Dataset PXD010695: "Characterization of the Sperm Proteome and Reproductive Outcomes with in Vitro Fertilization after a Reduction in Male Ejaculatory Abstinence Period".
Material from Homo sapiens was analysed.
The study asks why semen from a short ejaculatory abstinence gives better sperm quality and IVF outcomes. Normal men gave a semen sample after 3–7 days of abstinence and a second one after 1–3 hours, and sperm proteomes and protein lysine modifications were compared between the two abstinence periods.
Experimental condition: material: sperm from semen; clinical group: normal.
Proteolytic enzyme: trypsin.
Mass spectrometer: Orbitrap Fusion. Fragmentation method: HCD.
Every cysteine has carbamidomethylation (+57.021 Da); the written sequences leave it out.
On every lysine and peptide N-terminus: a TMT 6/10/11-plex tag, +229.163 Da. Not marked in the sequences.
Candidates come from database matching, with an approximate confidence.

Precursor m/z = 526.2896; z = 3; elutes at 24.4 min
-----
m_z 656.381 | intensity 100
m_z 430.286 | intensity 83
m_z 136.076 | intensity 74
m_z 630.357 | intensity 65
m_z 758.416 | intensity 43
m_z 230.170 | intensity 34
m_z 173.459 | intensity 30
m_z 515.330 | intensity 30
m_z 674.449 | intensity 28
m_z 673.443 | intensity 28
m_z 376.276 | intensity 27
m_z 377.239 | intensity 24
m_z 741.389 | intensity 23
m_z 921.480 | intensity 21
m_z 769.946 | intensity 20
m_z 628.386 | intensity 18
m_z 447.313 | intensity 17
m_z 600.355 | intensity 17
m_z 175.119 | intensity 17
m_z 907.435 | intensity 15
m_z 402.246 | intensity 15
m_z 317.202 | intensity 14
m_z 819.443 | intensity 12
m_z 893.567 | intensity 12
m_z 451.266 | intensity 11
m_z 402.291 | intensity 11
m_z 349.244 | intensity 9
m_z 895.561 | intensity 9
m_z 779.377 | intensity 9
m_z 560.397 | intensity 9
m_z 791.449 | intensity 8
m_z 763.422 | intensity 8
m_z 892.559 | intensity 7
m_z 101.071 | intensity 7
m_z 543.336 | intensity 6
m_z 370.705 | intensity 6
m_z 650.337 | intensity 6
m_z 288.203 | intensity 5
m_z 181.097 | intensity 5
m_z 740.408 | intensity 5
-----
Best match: SIPEYQDINLR, 99%
Chemical formula: C67[13C]4H114N17[15N]O22
Theoretical neutral mass: 1575.8460 Da
Intensity explained: 66%
Backbone bonds with an ion: 9 of 10
Protein match: Biotin--protein ligase (HLCS, P50747)
Protein positions: 555-565
Organism: Homo sapiens
Stretches of unproven order: P3-E4
Identified fragments: imm. Q = 101.071, imm. Y = 136.076, y1 = 175.119, tag ion = 230.170, y2 = 288.203, b1 = 317.202, y6-H2O++ = 370.705, y3 = 402.246, a2 = 402.291, b2 = 430.286, y4 = 515.330, a4 = 628.386, y5 = 630.357, b4 = 656.381, y6-H2O = 740.408, y6-NH3 = 741.389, y6 = 758.416, a5 = 791.449, b5 = 819.443, y7 = 921.480